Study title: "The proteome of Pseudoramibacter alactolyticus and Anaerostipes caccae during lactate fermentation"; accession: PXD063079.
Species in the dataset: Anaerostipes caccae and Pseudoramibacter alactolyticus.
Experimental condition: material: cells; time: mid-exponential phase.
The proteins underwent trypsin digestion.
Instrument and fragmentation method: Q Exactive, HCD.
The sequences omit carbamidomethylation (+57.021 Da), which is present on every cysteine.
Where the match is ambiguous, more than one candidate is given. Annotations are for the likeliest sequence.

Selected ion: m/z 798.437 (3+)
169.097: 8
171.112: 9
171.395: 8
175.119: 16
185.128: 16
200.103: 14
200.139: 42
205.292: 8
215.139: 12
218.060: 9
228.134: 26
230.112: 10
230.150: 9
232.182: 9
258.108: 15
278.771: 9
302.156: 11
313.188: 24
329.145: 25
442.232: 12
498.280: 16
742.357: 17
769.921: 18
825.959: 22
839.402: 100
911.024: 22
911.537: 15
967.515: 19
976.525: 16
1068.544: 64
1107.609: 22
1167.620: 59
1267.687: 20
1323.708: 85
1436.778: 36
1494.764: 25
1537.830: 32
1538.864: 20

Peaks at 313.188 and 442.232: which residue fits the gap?
Observed 129.044, residue mass 129.043, matched to glutamate (E).

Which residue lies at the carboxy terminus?
Arginine, symbol R.

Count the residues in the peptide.
Number of residues: 22.

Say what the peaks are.
175.12: y1; 742.36: y6; 839.40: y7; 967.52: y8; 1068.54: y9; 1167.62: y10; 1323.71: y12; 1436.78: y13; 1537.83: y14; 825.96: y15^2+; 911.02: y17^2+; 976.53: y18^2+; 185.13: b2; 313.19: b3; 442.23: b4; 171.11: int GI; 200.10: int AQ; 215.14: int LT; 230.11: int QE-CO; 230.15: int TK; 258.11: int QE; 329.15: int AQE

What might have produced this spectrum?
IAQEMGILTIGVVTKPFSFEGR (confidence 0.99)

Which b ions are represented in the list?
b2, b3 and b4.

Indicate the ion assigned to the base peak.
m/z 839.402 represents y7, namely the last 7 residues (PFSFEGR), charge 1+.